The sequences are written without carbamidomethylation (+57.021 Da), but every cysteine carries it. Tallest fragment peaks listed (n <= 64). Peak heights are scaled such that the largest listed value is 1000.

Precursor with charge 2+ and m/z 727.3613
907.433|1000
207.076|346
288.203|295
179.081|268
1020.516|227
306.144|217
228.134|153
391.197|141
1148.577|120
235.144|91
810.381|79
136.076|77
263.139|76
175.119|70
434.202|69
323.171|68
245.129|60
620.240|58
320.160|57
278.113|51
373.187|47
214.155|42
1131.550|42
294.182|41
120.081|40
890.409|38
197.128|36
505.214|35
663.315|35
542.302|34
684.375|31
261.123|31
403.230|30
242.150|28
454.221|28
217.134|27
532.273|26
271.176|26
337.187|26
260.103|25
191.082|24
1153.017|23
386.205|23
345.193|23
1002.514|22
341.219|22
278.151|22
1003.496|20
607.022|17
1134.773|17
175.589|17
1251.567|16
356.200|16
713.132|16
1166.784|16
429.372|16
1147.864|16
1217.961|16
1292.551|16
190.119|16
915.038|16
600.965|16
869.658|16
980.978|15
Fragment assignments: 120.081 [immonium F]; 136.076 [immonium Y]; 175.119 [y_1]; 179.081 [a_1]; 207.076 [b_1]; 214.155 [QL-CO internal]; 217.134 [PF-CO internal]; 228.134 [VQ internal]; 242.150 [QL internal]; 245.129 [PF internal]; 271.176 [y_2-NH3]; 278.151 [a_2]; 288.203 [y_2]; 306.144 [b_2]; 341.219 [VQL internal]; 386.205 [y_3-NH3]; 403.230 [y_3]; 434.202 [b_3]; 454.221 [y_7^2]; 505.214 [PFME internal]; 532.273 [y_4]; 620.240 [PFMED internal]; 663.315 [y_5]; 810.381 [y_6]; 890.409 [y_7-NH3]; 907.433 [y_7]; 1002.514 [y_8-H2O]; 1003.496 [y_8-NH3]; 1020.516 [y_8]; 1131.550 [y_9-NH3]; 1148.577 [y_9]
Possible identities:
1. (carb)-YVQLPFMEDLR (firm)
Modified residues: carbamylation on the N-terminus
Mass error: +0.6 ppm
From protein: X-ray repair cross-complementing protein 5 (XRCC5, P13010)
Location: 421-431

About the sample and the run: Origin (species): Homo sapiens. Fragmentation: HCD.